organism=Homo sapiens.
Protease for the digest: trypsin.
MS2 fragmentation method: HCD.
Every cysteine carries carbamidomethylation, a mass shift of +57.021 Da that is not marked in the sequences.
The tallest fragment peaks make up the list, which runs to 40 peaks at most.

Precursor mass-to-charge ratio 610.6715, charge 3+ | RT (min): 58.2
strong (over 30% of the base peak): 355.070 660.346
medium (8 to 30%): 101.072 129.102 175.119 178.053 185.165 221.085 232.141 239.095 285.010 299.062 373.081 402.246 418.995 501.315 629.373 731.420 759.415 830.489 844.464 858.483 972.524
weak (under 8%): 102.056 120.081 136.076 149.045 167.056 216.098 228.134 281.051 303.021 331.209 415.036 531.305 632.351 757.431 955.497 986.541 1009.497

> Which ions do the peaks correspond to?
175.119 y1, 232.141 y2, 331.209 y3, 402.246 y4, 501.315 y5, 629.373 y6, 757.431 y7, 844.464 y8, 972.524 y9, 531.305 b4, 660.346 b5, 759.415 b6, 858.483 b7, 986.541 b8, 955.497 y9-17, 632.351 a5, 731.420 a6, 830.489 a7, 228.134 internal AVG, 101.072 immonium Q, 102.056 immonium E, 120.081 immonium F

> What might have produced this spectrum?
- RFVQEVVQSQQVAVGR	very strong, 99%

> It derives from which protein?
Rho guanine nucleotide exchange factor 1 (ARHGEF1, Q92888), residues 137 to 152.

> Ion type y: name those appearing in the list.
y1, y2, y3, y4, y5, y6, y7, y8 and y9.

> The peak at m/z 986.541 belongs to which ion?
mz=986.541; ion=b8; description=the first 8 residues (RFVQEVVQ), charge 1+

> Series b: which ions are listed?
b4, b5, b6, b7 and b8.